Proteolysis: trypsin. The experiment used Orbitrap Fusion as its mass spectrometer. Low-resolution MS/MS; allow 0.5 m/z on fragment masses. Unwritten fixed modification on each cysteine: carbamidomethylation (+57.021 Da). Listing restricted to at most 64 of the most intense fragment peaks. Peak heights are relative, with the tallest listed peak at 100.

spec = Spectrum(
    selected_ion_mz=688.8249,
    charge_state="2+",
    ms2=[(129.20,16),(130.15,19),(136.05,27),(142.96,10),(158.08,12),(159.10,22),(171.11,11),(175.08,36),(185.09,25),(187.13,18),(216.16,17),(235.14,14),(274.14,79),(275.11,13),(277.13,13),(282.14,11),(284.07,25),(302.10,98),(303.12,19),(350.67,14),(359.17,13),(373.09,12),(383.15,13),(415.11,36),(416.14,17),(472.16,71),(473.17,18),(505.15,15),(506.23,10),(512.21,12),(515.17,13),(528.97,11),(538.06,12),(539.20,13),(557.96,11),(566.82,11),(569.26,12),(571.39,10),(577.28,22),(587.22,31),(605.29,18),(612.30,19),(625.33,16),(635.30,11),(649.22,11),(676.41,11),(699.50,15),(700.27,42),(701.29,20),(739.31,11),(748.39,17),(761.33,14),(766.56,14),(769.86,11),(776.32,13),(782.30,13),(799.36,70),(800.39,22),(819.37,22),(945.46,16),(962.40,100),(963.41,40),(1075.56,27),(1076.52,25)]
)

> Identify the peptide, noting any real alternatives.
DWLYVIDHCR
Confidence: 0.99

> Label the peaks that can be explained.
136.05,immonium Y
158.08,y(1)-NH3
159.10,immonium W
175.08,y(1)
274.14,a(2)
284.07,b(2)-H2O
302.10,b(2)
350.67,y(5)²⁺
415.11,b(3)
472.16,y(3)
473.17,y(3) iso1
587.22,y(4)
700.27,y(5)
701.29,y(5) iso1
782.30,y(6)-NH3
799.36,y(6)
800.39,y(6) iso1
962.40,y(7)
963.41,y(7) iso1
1075.56,y(8)

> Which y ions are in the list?
y1, y3, y4, y5, y6, y7 and y8.

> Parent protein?
dTDP-glucose 4,6-dehydratase (Tery_0957, Q117H8), residues 227 to 236.